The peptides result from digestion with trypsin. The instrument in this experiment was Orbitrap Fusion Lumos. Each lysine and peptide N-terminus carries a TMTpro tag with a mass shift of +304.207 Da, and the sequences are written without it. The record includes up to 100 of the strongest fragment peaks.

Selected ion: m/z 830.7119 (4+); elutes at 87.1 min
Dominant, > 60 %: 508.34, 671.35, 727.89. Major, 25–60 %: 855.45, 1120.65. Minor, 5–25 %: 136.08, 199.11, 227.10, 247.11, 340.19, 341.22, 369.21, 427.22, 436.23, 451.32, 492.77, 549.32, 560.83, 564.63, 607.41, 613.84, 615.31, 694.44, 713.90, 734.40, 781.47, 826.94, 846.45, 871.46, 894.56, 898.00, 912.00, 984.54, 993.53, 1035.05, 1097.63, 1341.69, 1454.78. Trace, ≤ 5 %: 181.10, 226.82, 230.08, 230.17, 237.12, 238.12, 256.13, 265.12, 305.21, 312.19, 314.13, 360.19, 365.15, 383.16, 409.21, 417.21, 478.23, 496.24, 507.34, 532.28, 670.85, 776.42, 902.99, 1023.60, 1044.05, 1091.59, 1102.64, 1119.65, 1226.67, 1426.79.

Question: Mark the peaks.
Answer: b10²⁺ = 671.35; b11²⁺ = 727.89; y2 = 508.34; y8 = 1120.65; b14²⁺ = 855.45; y5 = 781.47; b7²⁺ = 492.77; b15²⁺ = 912.00; b17-H2O²⁺ = 1035.05; PE internal = 227.10; b11 = 1454.78; b6²⁺ = 436.23; y3 = 607.41; y4 = 694.44; b8²⁺ = 549.32; b14-H2O²⁺ = 846.45; b9²⁺ = 613.84; b10 = 1341.69; y1 = 451.32; IPE internal = 340.19; immonium Y = 136.08; b5 = 734.40; y8²⁺ = 560.83; IPTG internal = 369.21; b6 = 871.46; b16²⁺ = 993.53; b13²⁺ = 826.94; PT internal = 199.11; b8 = 1097.63; y6 = 894.56; b7 = 984.54; DIPT internal = 427.22; YT-H2O internal = 247.11; PTG internal = 256.13; PTG-H2O internal = 238.12; b12²⁺ = 776.42; b17²⁺ = 1044.05; PTGIY internal = 532.28; IPT internal = 312.19; b9 = 1226.67; PT-H2O internal = 181.10; b18-H2O²⁺ = 1091.59; a11 = 1426.79; YT internal = 265.12; y8-H2O = 1102.64; y7 = 1023.60; cleaved tag = 305.21; b15-H2O²⁺ = 902.99; YT-CO internal = 237.12

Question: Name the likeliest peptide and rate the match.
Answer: GEATAHLIEDIPTGIYTIPEISSVGK
Assignment confidence: 0.99

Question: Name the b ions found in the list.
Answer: b5, b6, b7, b8, b9, b10, b11, b12, b13, b14, b15, b16 and b17.

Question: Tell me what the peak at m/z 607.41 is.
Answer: The peak at m/z 607.41 is assigned to y3, which represents the last 3 residues (VGK), charge 1+.

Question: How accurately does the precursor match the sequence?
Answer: theoretical_mz=830.7125; error=-0.7 ppm.